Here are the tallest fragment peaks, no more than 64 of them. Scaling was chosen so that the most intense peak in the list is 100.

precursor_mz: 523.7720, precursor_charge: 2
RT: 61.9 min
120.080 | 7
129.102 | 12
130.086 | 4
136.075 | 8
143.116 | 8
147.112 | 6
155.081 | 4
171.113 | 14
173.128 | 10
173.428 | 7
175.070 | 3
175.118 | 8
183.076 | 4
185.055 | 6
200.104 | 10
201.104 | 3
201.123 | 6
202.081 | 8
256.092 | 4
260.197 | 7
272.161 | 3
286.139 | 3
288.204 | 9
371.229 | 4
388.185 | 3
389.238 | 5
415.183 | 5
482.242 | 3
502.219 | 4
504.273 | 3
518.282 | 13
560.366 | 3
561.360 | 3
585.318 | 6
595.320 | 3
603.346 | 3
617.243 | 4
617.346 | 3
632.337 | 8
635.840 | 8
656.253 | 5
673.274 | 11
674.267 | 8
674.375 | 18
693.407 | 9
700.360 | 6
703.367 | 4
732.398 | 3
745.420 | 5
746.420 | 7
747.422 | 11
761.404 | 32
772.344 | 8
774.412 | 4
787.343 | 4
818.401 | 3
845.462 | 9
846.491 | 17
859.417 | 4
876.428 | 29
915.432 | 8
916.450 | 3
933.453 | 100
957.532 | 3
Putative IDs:
1. IGN(+0.98)SGVEEIK	99%
Formula: C44H75N11O18
Matched intensity: 50%
Bonds covered: 9 of 9
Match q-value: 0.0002
From protein: Serine/threonine-protein kinase 38-like (STK38L, Q9Y2H1)
Location: 369-378
Species: Homo sapiens
Observed mass: 1045.529 Da
Stretches of unproven order: none
Peak identities:
120.080 | 7 <?>
129.102 | 12 <y1-H2O+>
130.086 | 4 <y1-NH3+>
136.075 | 8 <?>
143.116 | 8 <a2+>
147.112 | 6 <y1+>
155.081 | 4 <?>
171.113 | 14 <b2+>
173.128 | 10 <?>
173.428 | 7 <?>
175.070 | 3 <?>
175.118 | 8 <?>
183.076 | 4 <?>
185.055 | 6 <?>
200.104 | 10 <?>
201.104 | 3 <?>
201.123 | 6 <?>
202.081 | 8 <?>
256.092 | 4 <?>
260.197 | 7 <y2+>
272.161 | 3 <?>
286.139 | 3 <b3+>
288.204 | 9 <?>
371.229 | 4 <y3-H2O+>
388.185 | 3 <?>
389.238 | 5 <y3+>
415.183 | 5 <int. GVEE>
482.242 | 3 <?>
502.219 | 4 <?>
504.273 | 3 <?>
518.282 | 13 <y4+>
560.366 | 3 <?>
561.360 | 3 <?>
585.318 | 6 <?>
595.320 | 3 <?>
603.346 | 3 <?>
617.243 | 4 <?>
617.346 | 3 <y5+>
632.337 | 8 <?>
635.840 | 8 <?>
656.253 | 5 <?>
673.274 | 11 <?>
674.267 | 8 <?>
674.375 | 18 <y6+>
693.407 | 9 <?>
700.360 | 6 <?>
703.367 | 4 <?>
732.398 | 3 <?>
745.420 | 5 <?>
746.420 | 7 <?>
747.422 | 11 <?>
761.404 | 32 <y7+>
772.344 | 8 <?>
774.412 | 4 <?>
787.343 | 4 <b8+>
818.401 | 3 <?>
845.462 | 9 <?>
846.491 | 17 <?>
859.417 | 4 <?>
876.428 | 29 <y8+>
915.432 | 8 <y9-H2O+>
916.450 | 3 <?>
933.453 | 100 <y9+>
957.532 | 3 <?>

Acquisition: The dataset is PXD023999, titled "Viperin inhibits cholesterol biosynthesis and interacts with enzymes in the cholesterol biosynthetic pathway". Source species: Homo sapiens. The sample: strain: HEK293T; material: cells; genotype: 3x-FLAG empty vector; treatment: anti-FLAG pull-down; extract: anti-FLAG immunoprecipitation. The protease used was trypsin. The instrument was Orbitrap Fusion, and the fragmentation method was HCD.